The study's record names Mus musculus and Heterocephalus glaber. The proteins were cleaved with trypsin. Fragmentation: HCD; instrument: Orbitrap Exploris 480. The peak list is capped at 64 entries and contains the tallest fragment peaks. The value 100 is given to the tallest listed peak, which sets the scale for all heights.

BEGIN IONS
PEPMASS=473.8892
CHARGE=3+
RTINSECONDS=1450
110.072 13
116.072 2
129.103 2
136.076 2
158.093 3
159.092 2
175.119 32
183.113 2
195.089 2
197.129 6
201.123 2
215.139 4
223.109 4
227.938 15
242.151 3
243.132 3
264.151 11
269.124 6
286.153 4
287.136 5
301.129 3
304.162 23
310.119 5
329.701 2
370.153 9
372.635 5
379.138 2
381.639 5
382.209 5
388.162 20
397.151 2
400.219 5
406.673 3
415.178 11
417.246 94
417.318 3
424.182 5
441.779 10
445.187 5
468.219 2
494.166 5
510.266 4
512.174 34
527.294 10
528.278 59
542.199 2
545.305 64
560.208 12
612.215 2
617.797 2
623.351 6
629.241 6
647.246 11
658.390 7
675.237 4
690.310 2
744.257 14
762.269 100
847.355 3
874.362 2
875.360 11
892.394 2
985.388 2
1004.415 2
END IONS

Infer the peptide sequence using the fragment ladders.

The precursor ion at m/z 473.8892 carries charge 3+, so its neutral mass is 1418.646 Da.

y series, C-terminal residue first, counted from water plus a proton (19.018):
y1 175.119: +156.101 = R
y2 304.162: +129.043 = E
y3 417.246: +113.084 = L/I
y4 545.305: +128.059 = Q
y5 658.390: +113.085 = L/I
What is left from the last y ion to MH+: 761.26 = unidentified residues

b series, N-terminal end first, starting from the mass of a proton (1.007):
b(n) 388.162: +387.155 = unidentified residues
b(n) 445.187: +57.025 = G
b(n) 560.208: +115.021 = D
b(n) 647.246: +87.038 = S
b(n) 762.269: +115.023 = D
b(n) 875.360: +113.091 = L/I

What the steps support is [387.155]GDSDLQLER; they leave the rest open. L is written for L/I.

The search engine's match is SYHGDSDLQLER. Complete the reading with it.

- SYH: calculated 387.154, observed 387.155
The whole peptide comes to 1418.643 Da, against 1418.646 measured.

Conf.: high
Peaks accounted for:
175.119,y1+
304.162,y2+
417.246,y3+
545.305,y4+
658.390,y5+
329.701,y5++
388.162,b3+
445.187,b4+
560.208,b5+
647.246,b6+
762.269,b7+
381.639,b7++
875.360,b8+
158.093,y1-NH3+
286.153,y2-H2O+
287.136,y2-NH3+
400.219,y3-NH3+
527.294,y4-H2O+
528.278,y4-NH3+
264.151,y4-H2O++
370.153,b3-H2O+
542.199,b5-H2O+
744.257,b7-H2O+
372.635,b7-H2O++
223.109,a2+
847.355,a8+
468.219,p-NH3+++
195.089,int HG
242.151,int LQ
301.129,int YH
110.072,immonium H
136.076,immonium Y